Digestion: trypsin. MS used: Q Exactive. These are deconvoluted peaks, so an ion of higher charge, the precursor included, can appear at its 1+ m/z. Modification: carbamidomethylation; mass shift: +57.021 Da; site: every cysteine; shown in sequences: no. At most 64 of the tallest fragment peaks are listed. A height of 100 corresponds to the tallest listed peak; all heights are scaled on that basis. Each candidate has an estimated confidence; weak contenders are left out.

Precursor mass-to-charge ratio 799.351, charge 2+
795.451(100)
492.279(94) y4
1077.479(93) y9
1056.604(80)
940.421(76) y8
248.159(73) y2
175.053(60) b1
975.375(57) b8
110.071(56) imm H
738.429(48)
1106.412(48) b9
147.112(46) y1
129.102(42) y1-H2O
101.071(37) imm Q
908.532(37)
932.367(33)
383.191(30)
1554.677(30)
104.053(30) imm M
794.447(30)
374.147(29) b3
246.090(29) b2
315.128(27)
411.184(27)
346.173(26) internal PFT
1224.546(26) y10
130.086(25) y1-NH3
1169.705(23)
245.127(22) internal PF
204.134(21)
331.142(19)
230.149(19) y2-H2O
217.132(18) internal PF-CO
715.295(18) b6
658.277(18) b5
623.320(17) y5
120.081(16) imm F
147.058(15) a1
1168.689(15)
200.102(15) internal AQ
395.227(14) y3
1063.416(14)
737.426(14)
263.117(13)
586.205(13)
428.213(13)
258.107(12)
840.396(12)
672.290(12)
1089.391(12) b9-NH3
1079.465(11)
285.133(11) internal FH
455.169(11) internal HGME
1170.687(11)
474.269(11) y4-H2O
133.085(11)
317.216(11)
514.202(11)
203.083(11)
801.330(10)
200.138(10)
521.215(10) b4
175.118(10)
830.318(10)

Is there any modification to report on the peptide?
Yes; carbamylation on the N-terminus.

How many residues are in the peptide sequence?
It contains 13 residues.

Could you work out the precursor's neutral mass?
1596.687 Da, obtained as 2 × (m/z − 1.00728).

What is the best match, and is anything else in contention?
- [+43.0058]-MAQFHGMEMPFTK - 0.85